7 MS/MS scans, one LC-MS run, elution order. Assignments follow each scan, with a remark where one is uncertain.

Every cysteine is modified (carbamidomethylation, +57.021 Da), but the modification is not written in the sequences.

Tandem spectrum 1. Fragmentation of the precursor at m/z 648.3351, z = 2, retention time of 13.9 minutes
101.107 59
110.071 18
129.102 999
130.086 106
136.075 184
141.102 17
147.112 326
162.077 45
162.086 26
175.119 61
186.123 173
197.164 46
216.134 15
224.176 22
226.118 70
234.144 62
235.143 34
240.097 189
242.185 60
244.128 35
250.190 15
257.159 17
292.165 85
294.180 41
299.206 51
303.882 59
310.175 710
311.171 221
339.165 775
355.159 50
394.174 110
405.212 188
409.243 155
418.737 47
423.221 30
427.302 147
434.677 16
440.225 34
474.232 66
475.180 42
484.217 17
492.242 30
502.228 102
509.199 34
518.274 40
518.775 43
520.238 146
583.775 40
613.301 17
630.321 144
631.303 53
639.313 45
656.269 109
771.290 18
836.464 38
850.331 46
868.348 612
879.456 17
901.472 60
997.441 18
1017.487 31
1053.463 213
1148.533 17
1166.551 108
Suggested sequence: KLGKPDFDCSK with an M+1 precursor [0.90]
Marked peaks:
- a1, 101.107
- y1-H2O, 129.102
- y1-NH3, 130.086
- y1, 147.112
- y2-H2O, 216.134
- b2-H2O, 224.176
- y2, 234.144
- b2, 242.185
- b3, 299.206
- y3, 394.174
- b4, 427.302
- y7 2+, 434.677
- internal PDFD, 475.180
- y4, 509.199
- y10 2+, 583.775
- parent-NH3 2+, 639.313
- y5, 656.269
- y6, 771.290
- y7-H2O, 850.331
- y7, 868.348
- b8, 901.472
- y9, 1053.463
- b10, 1148.533
- y10, 1166.551

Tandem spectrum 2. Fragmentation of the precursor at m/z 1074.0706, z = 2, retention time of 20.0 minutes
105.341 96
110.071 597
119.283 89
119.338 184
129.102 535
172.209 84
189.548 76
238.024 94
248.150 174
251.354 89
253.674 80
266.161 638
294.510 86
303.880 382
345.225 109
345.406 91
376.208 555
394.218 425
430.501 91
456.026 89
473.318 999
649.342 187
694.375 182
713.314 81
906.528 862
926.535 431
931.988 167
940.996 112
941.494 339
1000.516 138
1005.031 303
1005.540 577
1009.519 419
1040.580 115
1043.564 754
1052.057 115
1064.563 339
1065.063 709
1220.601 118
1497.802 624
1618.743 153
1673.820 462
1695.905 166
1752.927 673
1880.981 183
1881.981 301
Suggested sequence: HKQGPTPTATSNPIQDGLRK with an M+1 precursor [0.90]
Marked peaks:
- imm. H, 110.071
- y1-H2O, 129.102
- b2-H2O, 248.150
- b2, 266.161
- b3-H2O, 376.208
- b3, 394.218
- y4, 473.318
- b6, 649.342
- y8, 926.535
- y18-H2O 2+, 931.988
- y18 2+, 940.996
- y18 2+ isotope, 941.494
- b19 2+, 1000.516
- y19 2+, 1005.031
- y19 2+ isotope, 1005.540
- y9, 1040.580
- parent-H2O 2+, 1064.563
- parent-NH3 2+, 1065.063
- b12, 1220.601
- y14, 1497.802
- b16, 1673.820
- y16, 1695.905
- y17, 1752.927
- y18, 1880.981
- y18 isotope, 1881.981

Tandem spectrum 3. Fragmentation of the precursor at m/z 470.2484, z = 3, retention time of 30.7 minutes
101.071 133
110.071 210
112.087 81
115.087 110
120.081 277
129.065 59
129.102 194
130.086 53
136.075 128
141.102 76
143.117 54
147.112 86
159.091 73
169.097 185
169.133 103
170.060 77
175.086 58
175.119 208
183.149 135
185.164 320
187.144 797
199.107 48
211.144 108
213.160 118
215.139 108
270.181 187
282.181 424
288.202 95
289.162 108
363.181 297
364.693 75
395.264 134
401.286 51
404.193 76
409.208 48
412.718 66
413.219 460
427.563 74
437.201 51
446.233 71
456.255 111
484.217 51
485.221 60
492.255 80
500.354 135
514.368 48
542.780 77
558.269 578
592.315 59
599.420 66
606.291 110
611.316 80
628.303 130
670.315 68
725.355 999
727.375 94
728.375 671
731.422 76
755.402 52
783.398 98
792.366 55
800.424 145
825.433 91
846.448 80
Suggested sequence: GAPVTHN(+0.98)GCLLLR [0.90]
Marked peaks:
- a2, 101.071
- imm. H, 110.071
- imm. R-NH3, 112.087
- b2, 129.065
- y1, 175.119
- y2, 288.202
- y3, 401.286
- y11 3+, 427.563
- y8 2+, 492.255
- y4, 514.368
- y9 2+, 542.780
- y10 2+, 592.315
- y6, 731.422
- y7, 846.448

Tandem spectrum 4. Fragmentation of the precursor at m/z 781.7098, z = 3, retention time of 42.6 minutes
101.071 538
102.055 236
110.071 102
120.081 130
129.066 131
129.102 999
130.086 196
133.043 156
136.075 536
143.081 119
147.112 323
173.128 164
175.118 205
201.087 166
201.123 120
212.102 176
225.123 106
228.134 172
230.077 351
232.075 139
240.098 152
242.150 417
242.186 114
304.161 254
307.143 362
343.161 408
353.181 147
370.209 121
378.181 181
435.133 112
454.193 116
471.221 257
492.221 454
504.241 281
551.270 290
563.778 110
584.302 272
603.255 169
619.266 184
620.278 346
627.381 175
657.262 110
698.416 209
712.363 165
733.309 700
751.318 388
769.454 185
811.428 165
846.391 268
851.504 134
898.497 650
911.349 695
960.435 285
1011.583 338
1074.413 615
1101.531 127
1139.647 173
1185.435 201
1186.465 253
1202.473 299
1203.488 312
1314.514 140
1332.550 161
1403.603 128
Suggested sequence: IKVSQAAAELQQYCMQNACK with an M+2 precursor [0.99]
Marked peaks:
- imm. Q, 101.071
- imm. E, 102.055
- y1-H2O, 129.102
- y1-NH3, 130.086
- imm. C(cam), 133.043
- imm. Y, 136.075
- internal AA, 143.081
- y1, 147.112
- internal AE, 201.087
- internal AC, 232.075
- internal LQ, 242.150
- b2, 242.186
- y2, 307.143
- internal AAAE, 343.161
- internal LQQ, 370.209
- y3, 378.181
- y4, 492.221
- y5-NH3, 603.255
- y5, 620.278
- b6, 627.381
- y10-NH3 2+, 657.262
- b7, 698.416
- y6, 751.318
- b8, 769.454
- b9, 898.497
- y7, 911.349
- b10, 1011.583
- y8, 1074.413
- b11, 1139.647
- y9-NH3, 1185.435
- y9, 1202.473

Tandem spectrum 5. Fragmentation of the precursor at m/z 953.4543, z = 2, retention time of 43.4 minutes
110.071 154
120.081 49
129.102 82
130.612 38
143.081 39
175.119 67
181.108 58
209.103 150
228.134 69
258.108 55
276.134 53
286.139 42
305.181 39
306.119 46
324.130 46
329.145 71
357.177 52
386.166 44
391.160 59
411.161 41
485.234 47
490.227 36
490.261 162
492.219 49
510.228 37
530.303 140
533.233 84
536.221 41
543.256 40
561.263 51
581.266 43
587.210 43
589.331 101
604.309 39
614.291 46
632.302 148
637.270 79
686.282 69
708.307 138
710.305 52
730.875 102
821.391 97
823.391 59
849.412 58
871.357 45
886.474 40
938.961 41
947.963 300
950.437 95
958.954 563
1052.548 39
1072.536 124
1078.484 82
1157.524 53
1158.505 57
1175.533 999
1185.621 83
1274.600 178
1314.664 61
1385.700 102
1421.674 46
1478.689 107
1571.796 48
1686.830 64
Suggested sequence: AAVDAGFVPNDMQ(+0.98)VGQTGK [0.95]
Marked peaks:
- imm. F, 120.081
- y1-H2O, 129.102
- b2, 143.081
- internal AGF, 276.134
- internal AVD, 286.139
- y3, 305.181
- b4, 357.177
- internal DAGF, 391.160
- b6, 485.234
- y5, 490.261
- internal PNDMQ(+0.98), 587.210
- y6, 589.331
- a7, 604.309
- b7-H2O, 614.291
- b7, 632.302
- internal PNDMQ(+0.98)V, 686.282
- y8, 849.412
- y10, 1078.484
- y11-H2O, 1157.524
- y11-NH3, 1158.505
- y11, 1175.533
- y12, 1274.600
- y13, 1421.674
- y14, 1478.689

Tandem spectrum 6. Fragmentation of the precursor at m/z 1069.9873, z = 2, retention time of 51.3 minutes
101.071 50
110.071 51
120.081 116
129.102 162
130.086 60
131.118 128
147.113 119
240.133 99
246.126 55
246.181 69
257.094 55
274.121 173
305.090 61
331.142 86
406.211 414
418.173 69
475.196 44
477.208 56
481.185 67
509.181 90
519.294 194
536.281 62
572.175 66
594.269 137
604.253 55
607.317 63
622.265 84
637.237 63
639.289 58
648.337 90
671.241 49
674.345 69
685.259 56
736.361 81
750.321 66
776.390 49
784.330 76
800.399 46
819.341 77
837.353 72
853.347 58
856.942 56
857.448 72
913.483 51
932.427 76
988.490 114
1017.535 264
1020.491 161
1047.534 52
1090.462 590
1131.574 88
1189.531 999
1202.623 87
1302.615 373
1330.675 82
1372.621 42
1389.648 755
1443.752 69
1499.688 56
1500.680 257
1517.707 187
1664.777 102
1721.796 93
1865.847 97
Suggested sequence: LCGSGFQSIVN(-17.03)GCQEICVK [0.70]
Marked peaks:
- imm. Q, 101.071
- imm. F, 120.081
- y1-H2O, 129.102
- y1-NH3, 130.086
- y1, 147.113
- a2, 246.126
- y2, 246.181
- b2, 274.121
- internal CGS, 305.090
- b3, 331.142
- y3, 406.211
- b4, 418.173
- b5, 475.196
- y4, 519.294
- a6, 594.269
- b6-H2O, 604.253
- b6, 622.265
- y5, 648.337
- b7, 750.321
- y6, 776.390
- b8-H2O, 819.341
- b8, 837.353
- b9-H2O, 932.427
- y9, 1090.462
- y10, 1189.531
- y11, 1302.615
- y12-NH3, 1372.621
- y12, 1389.648
- y13-H2O, 1499.688
- y13-NH3, 1500.680
- y13, 1517.707
- y14, 1664.777
- y15, 1721.796
- y17, 1865.847

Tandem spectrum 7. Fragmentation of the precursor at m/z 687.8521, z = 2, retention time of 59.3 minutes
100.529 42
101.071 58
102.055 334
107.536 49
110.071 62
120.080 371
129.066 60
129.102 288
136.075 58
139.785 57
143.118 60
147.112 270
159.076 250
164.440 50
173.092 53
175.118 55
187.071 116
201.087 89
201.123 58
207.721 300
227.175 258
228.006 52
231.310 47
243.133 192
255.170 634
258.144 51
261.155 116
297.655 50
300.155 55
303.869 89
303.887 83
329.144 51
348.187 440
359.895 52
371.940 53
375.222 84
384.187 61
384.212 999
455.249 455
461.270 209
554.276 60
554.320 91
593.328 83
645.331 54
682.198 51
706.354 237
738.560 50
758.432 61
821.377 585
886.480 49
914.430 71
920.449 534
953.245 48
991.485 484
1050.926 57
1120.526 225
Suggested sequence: (+27.99)-LIEAVDNMLSNK [0.90]
Marked peaks:
- imm. E, 102.055
- y1-H2O, 129.102
- y1, 147.112
- internal EA-CO, 173.092
- internal EA, 201.087
- internal LS, 201.123
- a2, 227.175
- internal IE, 243.133
- b2, 255.170
- y2, 261.155
- internal EAV, 300.155
- internal VDN, 329.144
- y3, 348.187
- b3, 384.212
- b4, 455.249
- y4, 461.270
- b5, 554.320
- y6, 706.354
- y7, 821.377
- b8, 914.430
- y8, 920.449
- y9, 991.485
- y10, 1120.526

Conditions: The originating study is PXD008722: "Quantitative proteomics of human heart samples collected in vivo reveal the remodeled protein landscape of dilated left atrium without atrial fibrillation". The sample under study is from Homo sapiens. Conditions of this sample: material: right atrium biopsy; clinical group: mitral valve regurgitation; fraction: 2. Cleaved with trypsin. Spectra were recorded on Q Exactive using HCD fragmentation.